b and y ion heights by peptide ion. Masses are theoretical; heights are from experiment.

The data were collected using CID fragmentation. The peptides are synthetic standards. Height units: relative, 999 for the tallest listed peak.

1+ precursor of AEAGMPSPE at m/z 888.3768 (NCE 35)
<peaks>
  332.145 (30) (y3)
  429.198 (999) (y4)
  460.186 (120) (b5)
  557.239 (30) (b6)
  560.238 (60) (y5)
  617.260 (60) (y6)
  644.271 (390) (b7)
  688.297 (230) (y7)
  741.324 (20) (b8)
</peaks>

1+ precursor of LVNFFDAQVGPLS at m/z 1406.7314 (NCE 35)
<peaks>
  600.335 (50) (y6)
  621.340 (20) (b5)
  671.372 (40) (y7)
  736.366 (30) (b6)
  786.399 (30) (y8)
  807.404 (40) (b7)
  933.468 (20) (y9)
  935.462 (300) (b8)
  1034.531 (999) (b9)
  1080.536 (20) (y10)
  1091.552 (380) (b10)
  1188.605 (20) (b11)
  1194.579 (50) (y11)
  1301.689 (450) (b12)
</peaks>

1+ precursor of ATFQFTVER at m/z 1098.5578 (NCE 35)
<peaks>
  320.160 (58) (b3)
  403.230 (538) (y3)
  448.219 (519) (b4)
  504.278 (557) (y4)
  595.287 (615) (b5)
  651.346 (884) (y5)
  696.335 (307) (b6)
  779.405 (538) (y6)
  795.404 (403) (b7)
  924.446 (346) (b8)
  926.473 (999) (y7)
  1027.521 (288) (y8)
</peaks>

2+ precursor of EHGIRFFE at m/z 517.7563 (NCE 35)
<peaks>
  148.060 (20) (y1)
  267.109 (200) (b2)
  295.129 (150) (y2)
  324.130 (40) (b3)
  370.696 (10) (b6^2+)
  384.706 (20) (y6^2+)
  437.214 (40) (b4)
  442.197 (80) (y3)
  444.230 (240) (b7^2+)
  453.235 (220) (y7^2+)
  593.315 (40) (b5)
  598.298 (280) (y4)
  711.382 (100) (y5)
  740.384 (40) (b6)
  768.404 (999) (y6)
  887.452 (40) (b7)
</peaks>

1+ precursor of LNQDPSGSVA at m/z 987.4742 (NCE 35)
<peaks>
  471.220 (20) (b4)
  517.262 (410) (y6)
  632.289 (90) (y7)
  655.305 (50) (b6)
  712.326 (100) (b7)
  760.347 (100) (y8)
  799.358 (340) (b8)
  874.390 (10) (y9)
  898.427 (999) (b9)
</peaks>

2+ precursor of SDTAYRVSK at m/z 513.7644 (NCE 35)
<peaks>
  203.066 (40) (b2)
  234.145 (50) (y2)
  304.114 (50) (b3)
  326.692 (20) (y5^2+)
  333.213 (30) (y3)
  362.211 (40) (y6^2+)
  375.151 (20) (b4)
  397.196 (30) (b7^2+)
  412.735 (999) (y7^2+)
  440.712 (40) (b8^2+)
  470.248 (70) (y8^2+)
  489.314 (100) (y4)
  538.214 (20) (b5)
  652.378 (270) (y5)
  694.315 (60) (b6)
  723.415 (150) (y6)
  793.384 (110) (b7)
  824.462 (110) (y7)
  880.416 (130) (b8)
</peaks>